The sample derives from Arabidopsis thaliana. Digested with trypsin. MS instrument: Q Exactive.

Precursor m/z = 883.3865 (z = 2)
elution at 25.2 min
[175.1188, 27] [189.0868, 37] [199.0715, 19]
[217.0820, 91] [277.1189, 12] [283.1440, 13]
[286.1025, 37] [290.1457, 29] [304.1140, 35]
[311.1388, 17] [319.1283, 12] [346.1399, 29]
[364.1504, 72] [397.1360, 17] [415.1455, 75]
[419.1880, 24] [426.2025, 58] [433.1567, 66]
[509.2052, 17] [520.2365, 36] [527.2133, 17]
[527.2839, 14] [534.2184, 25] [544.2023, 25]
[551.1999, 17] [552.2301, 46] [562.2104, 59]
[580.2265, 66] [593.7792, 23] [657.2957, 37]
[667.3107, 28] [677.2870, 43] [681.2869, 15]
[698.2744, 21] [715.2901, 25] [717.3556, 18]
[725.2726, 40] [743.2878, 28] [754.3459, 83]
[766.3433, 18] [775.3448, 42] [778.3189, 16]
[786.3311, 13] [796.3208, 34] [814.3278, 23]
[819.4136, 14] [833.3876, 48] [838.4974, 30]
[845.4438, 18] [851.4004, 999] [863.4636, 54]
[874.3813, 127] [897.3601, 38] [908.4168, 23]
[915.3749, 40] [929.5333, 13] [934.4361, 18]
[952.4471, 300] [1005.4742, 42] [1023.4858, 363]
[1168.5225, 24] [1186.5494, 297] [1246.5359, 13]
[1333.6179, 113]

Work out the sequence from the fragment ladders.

With a charge of 2+, the precursor at m/z 883.3865 amounts to 1764.758 Da as a neutral molecule.

y ions in order from the C-terminus, measured from water plus a proton (19.018):
y1 175.1188: +156.1010 = R
y2 290.1457: +115.0269 = D
y3 419.1880: +129.0423 = E
y4 520.2365: +101.0485 = T
y5 657.2957: +137.0592 = H
y6 754.3459: +97.0502 = P
y7 851.4004: +97.0545 = P
y8 952.4471: +101.0467 = T
y9 1023.4858: +71.0387 = A
y10 1186.5494: +163.0636 = Y
y11 1333.6179: +147.0685 = F
From the end of the y ladder to the whole peptide (MH+): 432.15 = residues left unassigned

Reading from the N-terminal end, the b series starts at a proton (1.007):
b2 217.0820: +216.0747 = a mass that would fit C + L/I, or D + T, or E + S
b3 304.1140: +87.0320 = S
b4 433.1567: +129.0427 = E
b5 580.2265: +147.0698 = F
b6 743.2878: +163.0613 = Y
b7 814.3278: +71.0400 = A
b8 915.3749: +101.0471 = T
b? 1246.5359: +331.1610 = residues left unassigned

Putting the steps together: [216.0747 Da]SEFYATPPHTEDR. This is not a full sequence.

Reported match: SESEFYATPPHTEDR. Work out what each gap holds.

- SE: calculated 216.075, observed 216.0747
Total: 1764.759 Da calculated, 1764.758 Da from the precursor.

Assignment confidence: almost certain, 99%
Peak annotations: 851.40 -> y7 | 1023.49 -> y9 | 952.45 -> y8 | 1186.55 -> y10 | 874.38 -> precursor-H2O(2+) | 1333.62 -> y11 | 217.08 -> b2 | 754.35 -> y6 | 415.15 -> b4-H2O | 364.15 -> SEF internal | 580.23 -> b5 | 433.16 -> b4 | 562.21 -> b5-H2O | 426.20 -> y7(2+) | 833.39 -> y7-H2O | 552.23 -> a5 | 677.29 -> PPHTED internal | 775.34 -> y13(2+) | 1005.47 -> y9-H2O | 725.27 -> b6-H2O | 915.37 -> b8 | 897.36 -> b8-H2O | 657.30 -> y5 | 286.10 -> b3-H2O | 189.09 -> a2 | 520.24 -> y4 | 304.11 -> b3 | 346.14 -> SEF-H2O internal | 290.15 -> y2 | 667.31 -> y11(2+) | 743.29 -> b6 | 175.12 -> y1 | 715.29 -> a6 | 419.19 -> y3 | 814.33 -> b7 | 593.78 -> y10(2+) | 199.07 -> b2-H2O | 766.34 -> y13-H2O(2+) | 934.44 -> y8-H2O | 311.14 -> FY internal | 527.21 -> SEFY internal | 786.33 -> a7 | 1246.54 -> b11 | 283.14 -> FY-CO internal | 277.12 -> EF internal